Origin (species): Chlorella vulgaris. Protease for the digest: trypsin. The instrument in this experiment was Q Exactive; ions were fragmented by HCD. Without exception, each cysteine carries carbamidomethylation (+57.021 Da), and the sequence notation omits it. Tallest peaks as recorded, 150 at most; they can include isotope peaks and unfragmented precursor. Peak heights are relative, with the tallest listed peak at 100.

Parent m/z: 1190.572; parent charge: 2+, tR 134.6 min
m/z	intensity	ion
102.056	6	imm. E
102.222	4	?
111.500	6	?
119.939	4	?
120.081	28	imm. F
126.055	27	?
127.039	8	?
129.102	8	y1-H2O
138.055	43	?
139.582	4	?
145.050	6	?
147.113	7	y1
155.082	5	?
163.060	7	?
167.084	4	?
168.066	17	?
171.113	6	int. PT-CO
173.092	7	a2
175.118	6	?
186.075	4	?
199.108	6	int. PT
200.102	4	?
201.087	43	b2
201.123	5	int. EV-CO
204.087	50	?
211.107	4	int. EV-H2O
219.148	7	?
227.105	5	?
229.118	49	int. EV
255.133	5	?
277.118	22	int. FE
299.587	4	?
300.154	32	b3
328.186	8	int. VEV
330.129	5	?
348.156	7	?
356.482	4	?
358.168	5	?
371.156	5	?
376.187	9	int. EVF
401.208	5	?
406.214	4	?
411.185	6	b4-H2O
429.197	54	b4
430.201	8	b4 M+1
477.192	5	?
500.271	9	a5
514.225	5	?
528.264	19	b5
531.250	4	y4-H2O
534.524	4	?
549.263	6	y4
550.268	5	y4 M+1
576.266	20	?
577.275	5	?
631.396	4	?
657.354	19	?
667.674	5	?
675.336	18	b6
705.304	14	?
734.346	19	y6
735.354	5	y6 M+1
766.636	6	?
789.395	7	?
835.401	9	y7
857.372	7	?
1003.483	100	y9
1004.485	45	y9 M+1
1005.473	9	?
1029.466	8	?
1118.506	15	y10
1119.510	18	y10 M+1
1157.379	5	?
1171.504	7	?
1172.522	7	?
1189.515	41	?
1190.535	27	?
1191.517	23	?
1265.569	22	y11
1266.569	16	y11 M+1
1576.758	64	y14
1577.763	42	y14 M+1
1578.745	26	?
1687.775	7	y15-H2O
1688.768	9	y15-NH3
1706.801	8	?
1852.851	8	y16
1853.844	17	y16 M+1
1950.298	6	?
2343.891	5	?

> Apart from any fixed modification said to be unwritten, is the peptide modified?
Nope.

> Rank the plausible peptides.
AEVEVFEPTIFDPATGQWSEK
Probability: 99%